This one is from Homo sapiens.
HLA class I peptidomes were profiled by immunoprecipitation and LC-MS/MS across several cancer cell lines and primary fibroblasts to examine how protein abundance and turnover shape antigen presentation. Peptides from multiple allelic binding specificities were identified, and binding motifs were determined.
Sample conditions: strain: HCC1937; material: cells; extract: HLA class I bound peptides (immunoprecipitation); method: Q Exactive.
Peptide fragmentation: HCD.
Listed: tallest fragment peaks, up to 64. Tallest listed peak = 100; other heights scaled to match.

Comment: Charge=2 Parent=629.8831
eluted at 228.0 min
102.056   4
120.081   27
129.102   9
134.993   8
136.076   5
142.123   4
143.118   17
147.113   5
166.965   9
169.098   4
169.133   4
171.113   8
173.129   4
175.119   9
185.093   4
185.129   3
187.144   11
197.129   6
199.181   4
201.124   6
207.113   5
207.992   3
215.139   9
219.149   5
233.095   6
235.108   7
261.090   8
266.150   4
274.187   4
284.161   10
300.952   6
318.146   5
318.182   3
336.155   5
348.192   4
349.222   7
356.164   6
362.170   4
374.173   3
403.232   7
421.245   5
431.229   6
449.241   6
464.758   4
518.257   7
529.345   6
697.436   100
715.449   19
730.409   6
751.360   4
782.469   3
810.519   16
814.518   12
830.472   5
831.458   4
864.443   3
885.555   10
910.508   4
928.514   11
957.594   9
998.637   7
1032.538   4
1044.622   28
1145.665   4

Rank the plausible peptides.
LTSFLPAQLLR - 0.99

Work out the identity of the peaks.
y1 175.119; y4 529.345; y6 697.436; y6^2+ 349.222; y7 810.519; y8 957.594; y9 1044.622; y10 1145.665; b2 215.139; b4 449.241; b7 730.409; b2-H2O 197.129; b3-H2O 284.161; b4-H2O 431.229; a2 187.144; a4 421.245; int PA 169.098; int SF-CO 207.113; int SF 235.108; int TSF-H2O 318.146; int TSF 336.155; int SFL 348.192; imm F 120.081

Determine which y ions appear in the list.
y1, y4, y6, y7, y8, y9 and y10.

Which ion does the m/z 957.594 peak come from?
m/z: 957.594 | Ion: y8 | Description: the last 8 residues (FLPAQLLR), charge 1+